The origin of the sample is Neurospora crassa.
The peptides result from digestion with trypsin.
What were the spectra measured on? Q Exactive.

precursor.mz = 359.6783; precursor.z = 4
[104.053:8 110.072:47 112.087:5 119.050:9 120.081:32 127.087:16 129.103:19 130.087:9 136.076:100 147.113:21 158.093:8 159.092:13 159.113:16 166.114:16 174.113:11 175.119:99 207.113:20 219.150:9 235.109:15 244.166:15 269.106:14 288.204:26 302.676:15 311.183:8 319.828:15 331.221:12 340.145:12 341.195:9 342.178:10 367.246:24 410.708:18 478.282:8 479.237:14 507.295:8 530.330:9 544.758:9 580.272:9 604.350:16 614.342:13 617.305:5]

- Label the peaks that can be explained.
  {"M immonium": 104.053, "H immonium": 110.072, "R-NH3 immonium": 112.087, "Y immonium": 136.076, "y1-NH3": 158.093, "W immonium": 159.092, "y2^2": 166.114, "y1": 175.119, "internal-YA-CO": 207.113, "internal-YA": 235.109, "internal-MH": 269.106, "y7^3": 319.828, "y2": 331.221, "internal-AMH": 340.145, "y6^2": 410.708, "b4": 479.237, "y8^2": 544.758, "y9^2": 580.272, "y5-NH3": 617.305}

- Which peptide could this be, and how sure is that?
  IYAMHWSTDRR
Probability correct: 99%

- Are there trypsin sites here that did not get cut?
  Cleavage was missed after R10, for a total of 1.

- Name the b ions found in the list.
  b4.

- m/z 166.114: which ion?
  The ion at m/z 166.114 is y2^2, corresponding to the last 2 residues (RR), charge 2+.

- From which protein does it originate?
  Guanine nucleotide-binding protein beta subunit (gnb-1, F5HH30), residues 73 to 83.